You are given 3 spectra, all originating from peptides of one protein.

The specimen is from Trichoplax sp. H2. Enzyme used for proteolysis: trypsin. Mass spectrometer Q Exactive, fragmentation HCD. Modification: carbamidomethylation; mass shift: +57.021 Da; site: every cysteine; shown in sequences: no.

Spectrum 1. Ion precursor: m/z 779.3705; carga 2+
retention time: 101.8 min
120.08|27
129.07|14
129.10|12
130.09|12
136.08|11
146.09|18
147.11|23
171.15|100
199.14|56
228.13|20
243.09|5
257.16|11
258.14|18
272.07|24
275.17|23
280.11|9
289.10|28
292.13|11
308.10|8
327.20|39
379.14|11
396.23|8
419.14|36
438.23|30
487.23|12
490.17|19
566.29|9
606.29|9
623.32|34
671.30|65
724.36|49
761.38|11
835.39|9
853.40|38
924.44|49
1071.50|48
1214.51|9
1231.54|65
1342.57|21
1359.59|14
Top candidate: VVQCFAETGQYQK, probability 0.99
Peak identities: 120.08 is imm. F, 129.10 is y1-H2O, 130.09 is y1-NH3, 136.08 is imm. Y, 147.11 is y1, 171.15 is a2, 199.14 is b2, 228.13 is internal VQ, 257.16 is y2-H2O, 258.14 is y2-NH3, 275.17 is y2, 280.11 is internal CF-CO, 289.10 is internal QC, 292.13 is internal QY, 308.10 is internal CF, 327.20 is b3, 379.14 is internal CFA, 438.23 is y3, 487.23 is b4, 566.29 is y4, 606.29 is y5-NH3, 623.32 is y5, 671.30 is y11-H2O++, 724.36 is y6, 835.39 is y7-H2O, 853.40 is y7, 924.44 is y8, 1071.50 is y9, 1214.51 is y10-NH3, 1231.54 is y10, 1342.57 is y11-NH3, 1359.59 is y11

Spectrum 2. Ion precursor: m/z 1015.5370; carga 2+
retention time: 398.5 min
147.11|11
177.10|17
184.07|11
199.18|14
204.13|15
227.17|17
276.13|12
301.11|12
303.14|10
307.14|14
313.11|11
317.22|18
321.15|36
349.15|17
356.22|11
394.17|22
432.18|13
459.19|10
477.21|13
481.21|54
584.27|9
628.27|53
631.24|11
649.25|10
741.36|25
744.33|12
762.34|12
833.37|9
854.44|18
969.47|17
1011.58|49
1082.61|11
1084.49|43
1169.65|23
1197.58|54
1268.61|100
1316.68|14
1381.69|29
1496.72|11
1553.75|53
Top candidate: LLEMNLM(ox)SAPQVADAILGK, probability 0.99
Peak identities: 147.11 is y1, 199.18 is a2, 204.13 is y2, 227.17 is b2, 317.22 is y3, 356.22 is b3, 584.27 is b5-NH3, 1011.58 is y10, 1082.61 is y11, 1169.65 is y12, 1316.68 is y13
Likely interfering peptide: GSGFQGDIALDDLLFSSCK, 2+, precursor 1015.48. Ions: 307.14 is y2, 349.15 is b4, 394.17 is y3, 477.21 is b5, 481.21 is y4, 628.27 is y5, 649.25 is b7, 741.36 is y6, 762.34 is b8, 833.37 is b9, 854.44 is y7, 969.47 is y8, 1084.49 is y9, 1197.58 is y10, 1268.61 is y11, 1381.69 is y12, 1496.72 is y13, 1553.75 is y14

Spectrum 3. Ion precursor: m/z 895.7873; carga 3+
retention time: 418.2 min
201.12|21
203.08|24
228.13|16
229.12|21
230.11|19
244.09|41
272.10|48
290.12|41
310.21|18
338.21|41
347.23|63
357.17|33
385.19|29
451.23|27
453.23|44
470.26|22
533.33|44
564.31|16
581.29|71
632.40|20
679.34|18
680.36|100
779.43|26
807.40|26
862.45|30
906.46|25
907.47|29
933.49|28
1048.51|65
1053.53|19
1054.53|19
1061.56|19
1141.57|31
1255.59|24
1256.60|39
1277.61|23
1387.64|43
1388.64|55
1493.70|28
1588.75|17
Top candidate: (pyro)-QLIDQVVQTALSETQDADDVSVTVK, probability 0.99
Peak identities: 201.12 is internal LS, 228.13 is internal QV, 229.12 is internal ID, 230.11 is internal QT, 244.09 is internal DQ, 310.21 is a3, 338.21 is b3, 347.23 is y3, 357.17 is internal IDQ, 453.23 is b4, 470.26 is internal LIDQ, 533.33 is y5, 581.29 is b5, 632.40 is y6, 680.36 is b6, 779.43 is b7, 862.45 is y8, 933.49 is y9, 1048.51 is y10, 1061.56 is b10-H2O, 1277.61 is y12, 1493.70 is y14, 1588.75 is y15-H2O

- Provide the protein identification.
  Clathrin heavy chain (TRIADDRAFT_51044, B3SAN9, Trichoplax adhaerens).